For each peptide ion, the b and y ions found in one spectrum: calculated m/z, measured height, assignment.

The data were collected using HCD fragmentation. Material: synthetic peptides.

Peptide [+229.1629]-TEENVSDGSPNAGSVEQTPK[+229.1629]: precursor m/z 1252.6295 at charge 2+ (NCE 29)
> 331.218   3% <b(1)>
> 376.276   8% <y(1)>
> 460.260   9% <b(2)>
> 473.328   100% <y(2)>
> 574.376   24% <y(3)>
> 589.303   12% <b(3)>
> 702.435   15% <y(4)>
> 703.346   15% <b(4)>
> 802.414   30% <b(5)>
> 831.477   19% <y(5)>
> 889.446   11% <b(6)>
> 930.546   6% <y(6)>
> 1004.473   95% <b(7)>
> 1017.578   8% <y(7)>
> 1061.495   9% <b(8)>
> 1074.599   16% <y(8)>
> 1145.636   9% <y(9)>
> 1148.527   46% <b(9)>
> 1356.732   42% <y(11)>
> 1359.623   10% <b(11)>
> 1430.660   13% <b(12)>
> 1443.764   4% <y(12)>
> 1487.681   6% <b(13)>
> 1500.786   57% <y(13)>
> 1574.713   4% <b(14)>
> 1615.812   5% <y(14)>
> 1673.782   7% <b(15)>
> 1702.844   15% <y(15)>
> 1801.913   3% <y(16)>
> 1802.824   10% <b(16)>
> 1915.956   4% <y(17)>
> 1930.883   8% <b(17)>

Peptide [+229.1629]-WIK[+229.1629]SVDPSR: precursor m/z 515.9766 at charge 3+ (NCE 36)
> 175.119   44% <y(1)>
> 262.151   3% <y(2)>
> 359.204   100% <y(3)>
> 416.250   16% <b(1)>
> 443.799   8% <b(3)(2+)>
> 487.315   10% <b(4)(2+)>

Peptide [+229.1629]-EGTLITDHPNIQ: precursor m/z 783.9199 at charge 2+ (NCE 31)
> 147.076   30% <y(1)>
> 260.160   25% <y(2)>
> 359.213   11% <b(1)>
> 471.256   84% <y(4)>
> 517.282   10% <b(3)>
> 548.795   33% <b(8)(2+)>
> 608.315   10% <y(5)>
> 630.366   23% <b(4)>
> 654.343   83% <b(10)(2+)>
> 710.885   57% <b(11)(2+)>
> 743.450   25% <b(5)>
> 959.525   100% <b(7)>
> 1096.584   72% <b(8)>

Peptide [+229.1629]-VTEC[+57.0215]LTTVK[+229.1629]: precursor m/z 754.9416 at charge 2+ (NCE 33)
> 329.239   94% <b(1)>
> 376.276   100% <y(1)>
> 430.286   26% <b(2)>
> 475.344   29% <y(2)>
> 559.329   38% <b(3)>
> 576.392   39% <y(3)>
> 677.440   51% <y(4)>
> 719.360   35% <b(4)>
> 790.524   23% <y(5)>
> 832.444   28% <b(5)>
> 933.491   23% <b(6)>
> 950.554   32% <y(6)>
> 1034.539   21% <b(7)>
> 1079.597   19% <y(7)>
> 1133.607   20% <b(8)>
> 1180.645   53% <y(8)>

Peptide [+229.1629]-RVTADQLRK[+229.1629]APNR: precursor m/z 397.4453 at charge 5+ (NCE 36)
> 175.119   28% <y(1)>
> 193.611   4% <y(3)(2+)>
> 193.639   14% <b(1)(2+)>
> 229.130   2% <y(4)(2+)>
> 289.162   4% <y(2)>
> 293.697   3% <b(3)(2+)>
> 329.216   5% <b(4)(2+)>
> 361.903   2% <y(7)(3+)>
> 386.215   28% <y(3)>
> 386.729   100% <b(5)(2+)>
> 390.570   4% <b(8)(3+)>
> 404.589   45% <y(8)(3+)>
> 407.758   22% <y(5)(2+)>
> 442.932   9% <y(9)(3+)>
> 450.759   22% <b(6)(2+)>
> 466.611   21% <y(10)(3+)>
> 500.293   16% <y(11)(3+)>
> 507.301   5% <b(7)(2+)>
> 533.316   5% <y(12)(3+)>
> 585.351   2% <b(8)(2+)>
> 772.451   1% <b(5)>

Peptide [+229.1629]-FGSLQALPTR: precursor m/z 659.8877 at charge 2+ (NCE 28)
> 175.119   68% <y(1)>
> 373.219   52% <y(3)>
> 377.239   50% <b(1)>
> 434.260   19% <b(2)>
> 486.303   15% <y(4)>
> 521.292   19% <b(3)>
> 557.341   18% <y(5)>
> 634.376   24% <b(4)>
> 685.399   25% <y(6)>
> 762.435   29% <b(5)>
> 798.483   7% <y(7)>
> 833.472   73% <b(6)>
> 885.515   12% <y(8)>
> 942.537   48% <y(9)>
> 946.556   100% <b(7)>
> 1144.656   11% <b(9)>

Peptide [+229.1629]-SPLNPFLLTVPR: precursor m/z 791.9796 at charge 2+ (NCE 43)
> 175.119   19% <y(1)>
> 272.172   46% <y(2)>
> 317.202   76% <b(1)>
> 371.240   11% <y(3)>
> 414.255   5% <b(2)>
> 472.288   12% <y(4)>
> 527.339   24% <b(3)>
> 585.372   13% <y(5)>
> 641.382   100% <b(4)>
> 698.456   10% <y(6)>
> 738.435   4% <b(5)>
> 845.524   5% <y(7)>
> 885.503   21% <b(6)>
> 942.577   39% <y(8)>
> 998.587   12% <b(7)>
> 1056.620   16% <y(9)>
> 1111.671   5% <b(8)>
> 1169.704   4% <y(10)>
> 1266.757   36% <y(11)>